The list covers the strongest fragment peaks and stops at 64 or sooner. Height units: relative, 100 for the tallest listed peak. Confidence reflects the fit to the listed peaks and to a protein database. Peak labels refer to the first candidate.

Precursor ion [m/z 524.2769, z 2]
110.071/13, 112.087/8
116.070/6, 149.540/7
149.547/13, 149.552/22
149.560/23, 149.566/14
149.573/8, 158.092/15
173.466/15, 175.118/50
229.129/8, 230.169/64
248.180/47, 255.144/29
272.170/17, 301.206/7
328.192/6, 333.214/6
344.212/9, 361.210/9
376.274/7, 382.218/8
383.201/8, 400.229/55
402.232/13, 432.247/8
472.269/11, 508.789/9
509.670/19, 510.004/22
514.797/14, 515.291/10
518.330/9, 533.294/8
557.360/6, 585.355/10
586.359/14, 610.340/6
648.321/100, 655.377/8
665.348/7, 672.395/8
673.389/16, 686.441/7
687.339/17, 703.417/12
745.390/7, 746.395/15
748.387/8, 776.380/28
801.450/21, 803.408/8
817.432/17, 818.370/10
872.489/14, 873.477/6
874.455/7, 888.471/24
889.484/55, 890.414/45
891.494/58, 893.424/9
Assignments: 175.118 is y1 +R, 272.170 is y2 +P, 400.229 is y3 +Q, 687.339 is y6 +ATD, 361.210 is b1 +[+229.1629]-M, 432.247 is b2 +A, 533.294 is b3 +T, 648.321 is b4 +D, 776.380 is b5 +Q, 158.092 is y1-NH3, 255.144 is y2-NH3, 382.218 is y3-H2O, 383.201 is y3-NH3, 333.214 is a1, 748.387 is a5, 112.087 is imm(R-NH3), 230.169 is cleaved tag
Match: [+229.1629]-MATDQPR
Conf.: 0.99
Modified residues: a TMT 6/10/11-plex tag on the N-terminus | Chemical formula: C40[13C]4H75N12[15N]O14S | Intensity explained: 38% | Cleavages seen: 6 of 6 | Protein's organism: Chaetomium thermophilum | Stretches of unproven order: none

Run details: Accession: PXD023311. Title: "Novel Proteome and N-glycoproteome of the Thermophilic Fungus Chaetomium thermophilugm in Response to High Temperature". The biological source of the sample is Thermochaetoides thermophila. Sample conditions: strain: CGMCC 3.17990; material: mycelium; medium: CCM medium; time: 3 days growth; temperature: 30, 50 and 55 °C mixed in one TMT set; fraction: 12. Protein digestion was performed with trypsin. Instrument: Q Exactive Plus (fragmentation by HCD).